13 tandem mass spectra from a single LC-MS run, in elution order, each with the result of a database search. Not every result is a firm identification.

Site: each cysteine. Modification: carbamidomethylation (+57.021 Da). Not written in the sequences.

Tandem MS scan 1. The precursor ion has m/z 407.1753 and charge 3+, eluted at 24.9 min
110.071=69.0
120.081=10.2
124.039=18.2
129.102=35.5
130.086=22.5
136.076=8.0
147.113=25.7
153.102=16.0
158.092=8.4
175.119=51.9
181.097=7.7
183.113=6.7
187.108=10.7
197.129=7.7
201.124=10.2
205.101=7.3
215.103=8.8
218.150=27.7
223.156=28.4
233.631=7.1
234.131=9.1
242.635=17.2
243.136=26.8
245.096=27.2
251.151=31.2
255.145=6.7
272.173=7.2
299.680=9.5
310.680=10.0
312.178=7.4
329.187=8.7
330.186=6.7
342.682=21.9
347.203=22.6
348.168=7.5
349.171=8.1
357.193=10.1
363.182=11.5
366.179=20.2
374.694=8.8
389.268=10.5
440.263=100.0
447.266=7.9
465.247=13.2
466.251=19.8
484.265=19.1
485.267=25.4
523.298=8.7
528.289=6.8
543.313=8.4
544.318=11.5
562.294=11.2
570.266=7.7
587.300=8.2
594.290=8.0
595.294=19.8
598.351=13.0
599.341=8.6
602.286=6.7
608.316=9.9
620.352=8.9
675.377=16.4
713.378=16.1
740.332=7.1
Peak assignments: 175.12 y1 +R | 312.18 y2 +H | 570.27 y4 +EE | 158.09 y1-17 | 740.33 y6-64 | 110.07 immonium H
Candidate sequences:
1. DGELSM[Oxidation]EEHR as its M+1 isotope, 35%
2. something else, 65%

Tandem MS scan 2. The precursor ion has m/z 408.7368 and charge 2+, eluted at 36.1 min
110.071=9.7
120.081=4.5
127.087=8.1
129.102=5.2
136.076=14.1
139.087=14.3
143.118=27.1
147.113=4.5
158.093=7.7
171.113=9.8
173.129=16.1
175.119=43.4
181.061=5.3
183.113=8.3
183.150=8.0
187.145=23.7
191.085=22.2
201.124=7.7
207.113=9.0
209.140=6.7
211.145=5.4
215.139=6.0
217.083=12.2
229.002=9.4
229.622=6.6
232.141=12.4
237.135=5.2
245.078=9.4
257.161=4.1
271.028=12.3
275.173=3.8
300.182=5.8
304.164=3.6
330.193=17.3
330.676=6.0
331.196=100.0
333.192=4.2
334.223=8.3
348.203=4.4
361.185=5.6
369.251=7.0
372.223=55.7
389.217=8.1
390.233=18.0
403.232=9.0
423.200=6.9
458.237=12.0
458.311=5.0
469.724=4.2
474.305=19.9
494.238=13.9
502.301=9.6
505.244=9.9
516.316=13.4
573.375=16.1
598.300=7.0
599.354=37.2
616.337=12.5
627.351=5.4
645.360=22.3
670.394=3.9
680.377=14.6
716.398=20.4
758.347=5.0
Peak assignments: 175.12 y1 +R | 304.16 y2 +E | 403.23 y3 +V | 516.32 y4 +I | 645.36 y5 +E | 716.40 y6 +A | 171.11 b2 +VA | 158.09 y1-17 | 627.35 y5-18 | 143.12 a2
Candidate sequences:
1. VAEIVER as its M+1 isotope, 99%
Modifications: none | Chemical formula: C35H62N10O12 | Monoisotopic mass: 814.4549 Da | Backbone bonds with an ion: 6 of 6

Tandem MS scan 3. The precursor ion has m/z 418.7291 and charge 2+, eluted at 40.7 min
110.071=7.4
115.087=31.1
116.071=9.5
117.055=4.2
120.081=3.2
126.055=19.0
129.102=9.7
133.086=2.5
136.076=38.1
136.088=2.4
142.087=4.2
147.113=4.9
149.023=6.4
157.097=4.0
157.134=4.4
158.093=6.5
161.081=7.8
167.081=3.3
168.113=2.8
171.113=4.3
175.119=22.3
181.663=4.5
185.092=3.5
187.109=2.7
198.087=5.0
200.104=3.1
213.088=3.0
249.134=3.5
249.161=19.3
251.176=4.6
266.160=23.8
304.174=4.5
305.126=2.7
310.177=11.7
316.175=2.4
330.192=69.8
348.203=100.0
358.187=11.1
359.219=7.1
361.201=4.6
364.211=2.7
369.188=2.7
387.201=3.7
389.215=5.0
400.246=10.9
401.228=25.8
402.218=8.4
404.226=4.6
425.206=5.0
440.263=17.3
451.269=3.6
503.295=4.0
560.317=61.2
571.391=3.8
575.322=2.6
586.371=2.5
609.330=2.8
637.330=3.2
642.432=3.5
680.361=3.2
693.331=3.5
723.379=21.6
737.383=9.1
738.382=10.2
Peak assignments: 147.11 y1 +K | 310.18 y2 +Y | 425.21 y3 +D | 609.33 y5 +AI | 680.36 y6 +A | 737.38 y7 +G | 157.10 b2 +VG | 129.10 a2 | 136.08 immonium Y
Candidate sequences:
1. VGAAIDYK, 85%
2. something else, 15%
Modifications: none | Chemical formula: C38H61N9O12 | Monoisotopic mass: 835.4440 Da | Backbone bonds with an ion: 6 of 7

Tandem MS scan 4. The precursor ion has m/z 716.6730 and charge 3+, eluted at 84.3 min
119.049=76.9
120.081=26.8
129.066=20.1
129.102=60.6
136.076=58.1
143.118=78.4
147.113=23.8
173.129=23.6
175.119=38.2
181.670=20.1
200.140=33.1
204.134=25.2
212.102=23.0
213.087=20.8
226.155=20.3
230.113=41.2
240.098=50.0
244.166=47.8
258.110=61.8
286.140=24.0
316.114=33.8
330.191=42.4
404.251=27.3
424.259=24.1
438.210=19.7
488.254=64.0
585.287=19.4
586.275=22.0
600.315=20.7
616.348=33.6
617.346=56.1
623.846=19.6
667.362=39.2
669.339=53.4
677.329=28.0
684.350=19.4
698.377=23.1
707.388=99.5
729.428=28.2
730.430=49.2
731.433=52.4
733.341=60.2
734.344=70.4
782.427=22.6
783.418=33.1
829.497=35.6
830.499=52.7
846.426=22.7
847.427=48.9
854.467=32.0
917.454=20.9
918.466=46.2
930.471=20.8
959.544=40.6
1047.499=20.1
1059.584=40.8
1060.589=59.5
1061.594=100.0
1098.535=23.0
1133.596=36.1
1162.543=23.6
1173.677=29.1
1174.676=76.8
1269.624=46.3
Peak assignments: 147.11 y1 +K | 204.13 y2 +G | 404.25 y4 +SI | 930.47 y8 | 1269.62 y12 | 129.10 y1-18 | 143.12 a2 | 120.08 immonium F | 136.08 immonium Y
Candidate sequences:
1. GIEQYCKPGANFTYN[Deamidated]SIGK, 55%
2. GIEQYCKPGAN[Deamidated]FTYNSIGK, 5%
3. something else, 40%
Too few site-determining ions to place the modification firmly.

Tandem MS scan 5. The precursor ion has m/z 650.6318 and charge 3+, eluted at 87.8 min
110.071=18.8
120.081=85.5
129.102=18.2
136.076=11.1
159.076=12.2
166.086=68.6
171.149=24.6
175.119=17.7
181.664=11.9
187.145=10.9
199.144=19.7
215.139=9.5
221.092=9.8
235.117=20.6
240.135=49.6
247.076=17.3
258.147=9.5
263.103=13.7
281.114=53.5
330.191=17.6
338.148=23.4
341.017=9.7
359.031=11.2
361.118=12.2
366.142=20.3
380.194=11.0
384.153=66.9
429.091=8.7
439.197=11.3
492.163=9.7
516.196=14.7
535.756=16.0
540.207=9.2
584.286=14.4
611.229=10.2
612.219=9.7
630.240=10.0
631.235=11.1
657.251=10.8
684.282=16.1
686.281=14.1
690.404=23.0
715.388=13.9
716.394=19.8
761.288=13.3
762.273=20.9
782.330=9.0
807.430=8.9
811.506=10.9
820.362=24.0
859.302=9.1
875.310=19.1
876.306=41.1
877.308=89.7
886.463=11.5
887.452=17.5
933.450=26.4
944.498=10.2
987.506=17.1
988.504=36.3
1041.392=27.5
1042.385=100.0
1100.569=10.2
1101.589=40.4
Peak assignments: 175.12 y1 +R | 820.36 y6 | 933.45 y7 +L | 535.76 y8^2 +H | 584.29 y9^2 +P | 380.19 b3 +LEH | 782.33 b7 | 215.14 a2 | 110.07 immonium H
Candidate sequences:
1. LEHEASDPHLWDDQTR as its M+1 isotope, 85%
2. something else, 15%
Modifications: none | Chemical formula: C83H121N25O30 | Monoisotopic mass: 1947.8711 Da | Backbone bonds with an ion: 6 of 15

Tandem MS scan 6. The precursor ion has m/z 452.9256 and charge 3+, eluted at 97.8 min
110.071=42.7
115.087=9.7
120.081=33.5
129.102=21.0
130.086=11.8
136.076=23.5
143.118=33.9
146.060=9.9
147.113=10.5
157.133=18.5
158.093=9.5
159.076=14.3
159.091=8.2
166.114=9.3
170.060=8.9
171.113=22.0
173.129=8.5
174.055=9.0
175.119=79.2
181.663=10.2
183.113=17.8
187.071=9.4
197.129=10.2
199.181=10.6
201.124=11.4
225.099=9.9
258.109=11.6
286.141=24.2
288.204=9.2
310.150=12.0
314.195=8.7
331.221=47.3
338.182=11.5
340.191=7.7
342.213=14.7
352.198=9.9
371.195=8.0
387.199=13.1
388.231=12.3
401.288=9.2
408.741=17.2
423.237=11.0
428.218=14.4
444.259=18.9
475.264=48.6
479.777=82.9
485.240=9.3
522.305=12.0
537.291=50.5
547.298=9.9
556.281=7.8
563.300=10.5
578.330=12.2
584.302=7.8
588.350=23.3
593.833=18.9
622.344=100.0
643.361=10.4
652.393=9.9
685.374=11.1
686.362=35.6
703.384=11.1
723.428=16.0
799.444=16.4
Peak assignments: 175.12 y1 +R | 388.23 y4 +AAA | 475.26 y5 +S | 588.35 y6 +L | 286.14 b3 +VDA | 584.30 b7 | 158.09 y1-17 | 342.21 y7-18^2
Candidate sequences:
1. VDAVGAAALLSAAAR as its M+1 isotope, 80%
2. something else, 20%

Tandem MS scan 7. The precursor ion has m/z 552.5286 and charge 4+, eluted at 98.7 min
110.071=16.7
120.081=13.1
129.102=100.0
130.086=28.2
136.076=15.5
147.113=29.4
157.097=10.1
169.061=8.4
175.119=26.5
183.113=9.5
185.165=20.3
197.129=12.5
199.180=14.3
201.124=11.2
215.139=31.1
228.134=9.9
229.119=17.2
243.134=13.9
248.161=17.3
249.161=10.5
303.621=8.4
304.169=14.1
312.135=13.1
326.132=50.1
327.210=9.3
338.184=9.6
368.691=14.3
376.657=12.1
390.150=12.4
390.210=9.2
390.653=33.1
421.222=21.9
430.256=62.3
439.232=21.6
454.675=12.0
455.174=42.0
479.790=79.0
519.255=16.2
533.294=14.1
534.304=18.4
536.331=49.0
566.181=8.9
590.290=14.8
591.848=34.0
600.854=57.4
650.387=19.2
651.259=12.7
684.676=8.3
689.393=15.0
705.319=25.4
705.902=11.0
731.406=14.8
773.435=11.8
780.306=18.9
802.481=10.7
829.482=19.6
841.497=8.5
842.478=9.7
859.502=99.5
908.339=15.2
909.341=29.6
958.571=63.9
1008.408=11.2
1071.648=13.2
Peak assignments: 147.11 y1 +K | 248.16 y2 +T | 533.29 y5 +PST | 689.39 y6 +R | 802.48 y7 +I | 859.50 y8 +G | 430.26 y8^2 | 958.57 y9 +V | 479.79 y9^2 | 1071.65 y10 +I | 536.33 y10^2 | 600.85 y11^2 +E | 650.39 y12^2 +V | 157.10 b2 +GV | 908.34 b8 | 130.09 y1-17 | 841.50 y8-18 | 842.48 y8-17 | 591.85 y11-18^2 | 705.90 y13-18^2 | 129.10 a2 | 201.12 internal EV-28 | 215.14 internal EI-28 | 228.13 internal IN | 229.12 internal EV | 243.13 internal EI
Candidate sequences:
1. GVINVNEEVEIVGIRPSTTK with an iron(III) ion in place of three protons (+52.911 Da); the site is not settled, 90%

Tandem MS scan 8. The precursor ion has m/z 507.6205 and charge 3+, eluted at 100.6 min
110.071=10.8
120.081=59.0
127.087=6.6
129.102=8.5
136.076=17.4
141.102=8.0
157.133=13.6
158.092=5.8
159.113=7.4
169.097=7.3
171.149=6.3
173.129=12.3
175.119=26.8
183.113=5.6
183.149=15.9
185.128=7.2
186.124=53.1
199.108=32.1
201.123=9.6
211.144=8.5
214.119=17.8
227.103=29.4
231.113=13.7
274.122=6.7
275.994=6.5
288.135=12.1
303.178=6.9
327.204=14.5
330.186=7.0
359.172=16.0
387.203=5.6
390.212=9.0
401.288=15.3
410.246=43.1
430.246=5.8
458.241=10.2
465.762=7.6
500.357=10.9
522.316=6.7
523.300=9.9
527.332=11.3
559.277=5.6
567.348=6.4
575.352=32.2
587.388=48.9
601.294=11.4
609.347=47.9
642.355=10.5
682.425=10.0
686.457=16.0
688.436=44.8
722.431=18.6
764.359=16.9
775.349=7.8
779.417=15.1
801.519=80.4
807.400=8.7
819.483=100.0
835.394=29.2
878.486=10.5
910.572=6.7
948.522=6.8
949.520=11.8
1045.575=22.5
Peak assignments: 175.12 y1 +R | 527.33 y5 | 779.42 y7 +HD | 390.21 y7^2 | 949.52 y9 +AV | 185.13 b2 +LA | 387.20 b4 +MA | 458.24 b5 +A | 642.36 b7 +LA | 878.49 b9 +VH | 158.09 y1-17 | 1045.58 y10-17 | 523.30 y10-17^2 | 157.13 a2 | 430.25 a5 | 110.07 immonium H
Candidate sequences:
1. LAMAALAVHDAPALR as its M+1 isotope, 99%
Modifications: none | Chemical formula: C67H114N20O18S | Monoisotopic mass: 1518.8341 Da | Backbone bonds with an ion: 9 of 14

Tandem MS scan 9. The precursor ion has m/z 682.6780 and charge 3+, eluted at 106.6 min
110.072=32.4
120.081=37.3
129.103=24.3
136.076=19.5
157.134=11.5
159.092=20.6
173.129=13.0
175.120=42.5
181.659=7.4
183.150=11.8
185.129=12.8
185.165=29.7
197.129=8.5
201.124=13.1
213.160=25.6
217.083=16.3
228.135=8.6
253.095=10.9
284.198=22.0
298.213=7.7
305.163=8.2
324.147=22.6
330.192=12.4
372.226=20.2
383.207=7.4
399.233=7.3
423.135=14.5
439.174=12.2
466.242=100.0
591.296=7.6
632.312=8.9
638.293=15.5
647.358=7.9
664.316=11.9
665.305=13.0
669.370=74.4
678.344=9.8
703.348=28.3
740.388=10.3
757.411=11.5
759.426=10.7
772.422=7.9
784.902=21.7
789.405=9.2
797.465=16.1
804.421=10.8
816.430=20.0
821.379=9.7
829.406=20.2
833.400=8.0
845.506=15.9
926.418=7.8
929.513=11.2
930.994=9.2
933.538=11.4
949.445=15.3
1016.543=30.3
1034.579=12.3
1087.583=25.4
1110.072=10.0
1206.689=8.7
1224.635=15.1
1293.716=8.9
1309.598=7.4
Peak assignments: 175.12 y1 +R | 632.31 y5 | 703.35 y6 +A | 816.43 y7 +L | 929.51 y8 +L | 1016.54 y9 +S | 1087.58 y10 +A | 1224.64 y11 +H | 324.15 b2 +WH | 439.17 b3 +D | 821.38 b6 +PWV | 298.21 internal LLA | 383.21 internal PWV | 110.07 immonium H | 159.09 immonium W
Candidate sequences:
1. WHDPWVHASLLAQNNTR as its M+1 isotope, 99%
Modifications: none | Chemical formula: C92H133N29O25 | Monoisotopic mass: 2044.0027 Da | Backbone bonds with an ion: 10 of 16

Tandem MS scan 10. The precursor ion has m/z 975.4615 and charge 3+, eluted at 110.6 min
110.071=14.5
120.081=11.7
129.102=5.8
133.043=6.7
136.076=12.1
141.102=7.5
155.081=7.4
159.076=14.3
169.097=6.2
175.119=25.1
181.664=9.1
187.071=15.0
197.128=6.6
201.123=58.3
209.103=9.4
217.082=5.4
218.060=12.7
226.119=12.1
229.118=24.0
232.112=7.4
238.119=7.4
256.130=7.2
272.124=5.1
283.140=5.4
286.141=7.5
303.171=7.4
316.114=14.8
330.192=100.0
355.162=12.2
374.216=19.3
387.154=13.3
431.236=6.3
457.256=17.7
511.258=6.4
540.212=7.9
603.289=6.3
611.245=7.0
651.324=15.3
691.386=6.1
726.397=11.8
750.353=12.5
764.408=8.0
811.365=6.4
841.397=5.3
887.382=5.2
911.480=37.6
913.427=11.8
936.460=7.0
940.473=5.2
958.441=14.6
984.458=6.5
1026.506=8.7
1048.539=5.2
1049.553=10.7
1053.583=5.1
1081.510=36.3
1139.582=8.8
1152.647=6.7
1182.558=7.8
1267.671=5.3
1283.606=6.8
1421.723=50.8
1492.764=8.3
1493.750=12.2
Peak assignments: 175.12 y1 +R | 374.22 y3 +AQ | 431.24 y4 +G | 651.32 y6 +GY | 764.41 y7 +L | 911.48 y8 +F | 1026.51 y9 +D | 1139.58 y10 +L | 1421.72 y13 +PGQ | 1492.76 y14 +A | 229.12 b2 +DI | 286.14 b3 +G | 201.12 a2 | 226.12 internal APG | 283.14 internal PGQ | 110.07 immonium H | 120.08 immonium F | 133.04 immonium C(cam) | 136.08 immonium Y
Candidate sequences:
1. DIGCVFSIDTDAHAPGQLDFLGYGAQR as its M+1 isotope, 90%
Modifications: only the fixed ones | Chemical formula: C128H191N35O42S | Monoisotopic mass: 2922.3607 Da | Backbone bonds with an ion: 12 of 26

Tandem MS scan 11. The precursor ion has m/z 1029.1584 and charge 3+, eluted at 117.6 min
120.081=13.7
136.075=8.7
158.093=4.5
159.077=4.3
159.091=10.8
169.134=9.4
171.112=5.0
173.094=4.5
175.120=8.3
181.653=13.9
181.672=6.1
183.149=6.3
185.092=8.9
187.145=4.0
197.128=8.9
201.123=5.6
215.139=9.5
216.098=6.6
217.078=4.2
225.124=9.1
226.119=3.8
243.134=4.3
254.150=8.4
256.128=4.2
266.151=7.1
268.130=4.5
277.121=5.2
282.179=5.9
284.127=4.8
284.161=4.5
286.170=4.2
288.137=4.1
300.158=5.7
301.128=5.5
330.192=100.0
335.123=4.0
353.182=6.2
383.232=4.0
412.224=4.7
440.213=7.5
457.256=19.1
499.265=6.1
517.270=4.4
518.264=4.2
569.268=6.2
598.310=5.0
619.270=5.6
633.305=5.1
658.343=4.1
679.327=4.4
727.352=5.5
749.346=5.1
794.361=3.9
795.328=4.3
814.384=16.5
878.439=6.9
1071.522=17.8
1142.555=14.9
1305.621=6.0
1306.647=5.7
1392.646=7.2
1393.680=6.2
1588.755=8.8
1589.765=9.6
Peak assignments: 175.12 y1 +R | 598.31 y5 | 727.35 y6 +E | 814.38 y7 +S | 1071.52 y10 +GTV | 1142.56 y11 +A | 1305.62 y12 +Y | 1392.65 y13 +S | 1588.76 y15 +PV | 243.13 b2 +EL | 300.16 b3 +G | 158.09 y1-17 | 225.12 b2-18 | 353.18 b4-18 | 440.21 b5-18 | 215.14 a2 | 216.10 internal GAS | 266.15 internal PVS-18 | 284.16 internal PVS | 301.13 internal GGW | 518.26 internal PVSYA | 120.08 immonium F | 136.08 immonium Y | 159.09 immonium W | 1589.77 y15 M+1
Candidate sequences:
1. ELGASFAEFGGWLMPVSYAGTVSEHNATR as its M+1 isotope, 90%
Modifications: none | Chemical formula: C138H202N36O43S | Monoisotopic mass: 3083.4447 Da | Backbone bonds with an ion: 11 of 28

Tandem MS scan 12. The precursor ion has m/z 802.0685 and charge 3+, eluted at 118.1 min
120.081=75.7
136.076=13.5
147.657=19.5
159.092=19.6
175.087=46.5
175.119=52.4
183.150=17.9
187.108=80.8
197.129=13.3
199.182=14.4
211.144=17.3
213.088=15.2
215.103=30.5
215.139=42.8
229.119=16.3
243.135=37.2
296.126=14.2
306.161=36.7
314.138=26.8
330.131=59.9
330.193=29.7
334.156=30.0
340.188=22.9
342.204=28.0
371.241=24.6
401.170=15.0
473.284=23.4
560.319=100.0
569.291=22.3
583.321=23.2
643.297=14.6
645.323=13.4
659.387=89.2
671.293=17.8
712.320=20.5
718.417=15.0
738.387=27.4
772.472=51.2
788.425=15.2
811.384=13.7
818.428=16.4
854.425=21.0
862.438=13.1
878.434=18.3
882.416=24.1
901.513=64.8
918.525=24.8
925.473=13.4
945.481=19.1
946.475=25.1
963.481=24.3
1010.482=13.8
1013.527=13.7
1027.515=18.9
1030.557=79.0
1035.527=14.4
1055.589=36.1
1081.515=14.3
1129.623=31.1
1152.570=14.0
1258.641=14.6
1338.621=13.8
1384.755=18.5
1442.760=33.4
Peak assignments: 175.12 y1 +R | 718.42 y6 | 918.53 y8 +TV | 1055.59 y9 +H | 1384.76 y12 +DTL | 1035.53 y19^2 | 334.16 b2 +FW | 901.51 y8-17 | 306.16 a2 | 342.20 internal VLE | 120.08 immonium F | 159.09 immonium W
Candidate sequences:
1. FWAEDADAIDTLHTVLEVTTR as its M+1 isotope, 85%
2. something else, 15%
Modifications: none | Chemical formula: C107H163N27O36 | Monoisotopic mass: 2402.1754 Da | Backbone bonds with an ion: 6 of 20

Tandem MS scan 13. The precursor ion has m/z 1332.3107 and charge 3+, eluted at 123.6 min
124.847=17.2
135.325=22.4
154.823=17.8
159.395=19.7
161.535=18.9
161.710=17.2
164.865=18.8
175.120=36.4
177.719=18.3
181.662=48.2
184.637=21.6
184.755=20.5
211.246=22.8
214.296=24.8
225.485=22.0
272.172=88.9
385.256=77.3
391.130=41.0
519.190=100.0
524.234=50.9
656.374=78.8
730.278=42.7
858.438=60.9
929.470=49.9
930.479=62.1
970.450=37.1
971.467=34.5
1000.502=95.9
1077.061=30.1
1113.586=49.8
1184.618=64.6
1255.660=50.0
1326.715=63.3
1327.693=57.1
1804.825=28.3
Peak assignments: 175.12 y1 +R | 272.17 y2 +P | 385.26 y3 +L | 656.37 y6 +AAE | 858.44 y8 +SD | 929.47 y9 +A | 1000.50 y10 +A | 1113.59 y11 +L | 1184.62 y12 +A | 1255.66 y13 +A | 1326.72 y14 +A | 391.13 b3 +M[Oxidation]DQ | 519.19 b4 +Q | 730.28 b6 +PN | 524.23 internal PPDVD | 930.48 y9 M+1
Candidate sequences:
1. M[Oxidation]DQQPNPPDVDAFLDSTLVGDDPALAAALAASDAAELPR as its M+1 isotope, 90%
Modifications: oxidation on M1 | Chemical formula: C171H269N45O63S | Monoisotopic mass: 3992.8950 Da | Backbone bonds with an ion: 14 of 38

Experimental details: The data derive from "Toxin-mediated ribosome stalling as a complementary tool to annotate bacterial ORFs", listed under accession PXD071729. The sample was sourced from Mycobacterium tuberculosis H37Rv. Peptides were generated by digestion with trypsin. Note that the instrument was Orbitrap Eclipse.